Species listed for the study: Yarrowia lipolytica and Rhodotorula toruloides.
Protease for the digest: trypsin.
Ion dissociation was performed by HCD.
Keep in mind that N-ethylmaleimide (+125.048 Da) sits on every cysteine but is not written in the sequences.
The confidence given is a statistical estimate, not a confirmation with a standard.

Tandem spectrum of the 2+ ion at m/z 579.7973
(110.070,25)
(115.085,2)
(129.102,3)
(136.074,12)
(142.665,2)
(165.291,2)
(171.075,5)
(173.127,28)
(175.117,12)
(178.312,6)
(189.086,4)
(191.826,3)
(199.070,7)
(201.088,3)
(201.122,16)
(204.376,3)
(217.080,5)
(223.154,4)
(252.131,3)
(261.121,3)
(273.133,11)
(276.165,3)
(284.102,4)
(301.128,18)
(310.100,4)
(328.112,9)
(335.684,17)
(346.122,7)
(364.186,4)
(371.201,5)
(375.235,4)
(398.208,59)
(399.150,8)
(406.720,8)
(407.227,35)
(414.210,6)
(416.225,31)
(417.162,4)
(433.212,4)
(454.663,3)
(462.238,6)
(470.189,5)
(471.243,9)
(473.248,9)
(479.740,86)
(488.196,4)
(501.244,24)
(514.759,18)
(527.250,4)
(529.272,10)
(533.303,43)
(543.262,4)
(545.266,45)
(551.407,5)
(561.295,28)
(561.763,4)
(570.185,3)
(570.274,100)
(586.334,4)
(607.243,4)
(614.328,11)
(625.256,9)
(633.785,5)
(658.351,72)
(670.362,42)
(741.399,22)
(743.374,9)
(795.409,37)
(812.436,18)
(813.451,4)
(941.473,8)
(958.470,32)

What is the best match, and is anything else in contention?
1) TVYHIQ(deam)PSGR, probability 0.99

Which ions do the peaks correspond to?
110.070 imm. H | 136.074 imm. Y | 173.127 a2 | 175.117 y1 | 201.122 b2 | 273.133 internal-YH-CO | 301.128 internal-YH | 364.186 b3 | 398.208 y7++ | 414.210 internal-YHI | 416.225 y4 | 473.248 a4 | 479.740 y8++ | 501.244 b4 | 529.272 y9++ | 545.266 y5 | 586.334 a5 | 614.328 b5 | 658.351 y6 | 743.374 b6 | 795.409 y7 | 958.470 y8

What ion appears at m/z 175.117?
The annotation at m/z 175.117 is y1, which stands for the last residue (R), charge 1+.